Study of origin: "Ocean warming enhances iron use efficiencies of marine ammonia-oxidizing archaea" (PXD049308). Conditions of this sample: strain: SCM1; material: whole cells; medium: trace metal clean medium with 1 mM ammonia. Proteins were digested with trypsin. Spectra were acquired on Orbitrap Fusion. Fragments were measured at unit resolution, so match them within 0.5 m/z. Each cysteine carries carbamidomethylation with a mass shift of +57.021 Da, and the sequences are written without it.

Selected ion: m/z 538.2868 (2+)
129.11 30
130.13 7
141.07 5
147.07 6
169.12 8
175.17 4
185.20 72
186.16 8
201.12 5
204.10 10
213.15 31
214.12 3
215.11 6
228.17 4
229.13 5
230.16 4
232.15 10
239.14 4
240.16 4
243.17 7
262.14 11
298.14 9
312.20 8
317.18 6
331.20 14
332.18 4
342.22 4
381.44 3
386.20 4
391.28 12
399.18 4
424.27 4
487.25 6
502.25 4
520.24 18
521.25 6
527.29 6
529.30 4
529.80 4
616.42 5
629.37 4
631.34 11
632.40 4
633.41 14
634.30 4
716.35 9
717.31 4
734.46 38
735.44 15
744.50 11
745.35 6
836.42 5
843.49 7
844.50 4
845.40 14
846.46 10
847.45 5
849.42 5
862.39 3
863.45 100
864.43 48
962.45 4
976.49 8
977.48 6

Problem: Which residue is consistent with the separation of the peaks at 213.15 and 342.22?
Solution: The interval measures 129.07 and matches glutamate (E), residue mass 129.04.

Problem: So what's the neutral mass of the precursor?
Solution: By the relation M = (m/z − 1.00728) × 2, M is 1074.559 Da.

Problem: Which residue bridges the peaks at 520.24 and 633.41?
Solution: The observed gap, 113.17, agrees with the residue mass of leucine or isoleucine (L/I), 113.08.

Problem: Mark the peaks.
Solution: y1 +R at 175.17, y2 +S at 262.14, y3 +E at 391.28, y4 +E at 520.24, y5 +L at 633.41, y5^2 at 317.18, y6 +T at 734.46, y7 +E at 863.45, y8 +I at 976.49, b2 +VI at 213.15, b3 +E at 342.22, y4-H2O at 502.25, y6-H2O at 716.35, y7-H2O at 845.40, a2 at 185.20, precursor-H2O^2 at 529.30, y4 isotope at 521.25, y5 isotope at 634.30, y6 isotope at 735.44, y7 isotope at 864.43

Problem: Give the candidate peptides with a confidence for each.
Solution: VIETLEESR [almost certain]

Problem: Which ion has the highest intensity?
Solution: The signal at m/z 863.45 corresponds to y7, namely the last 7 residues (ETLEESR), charge 1+.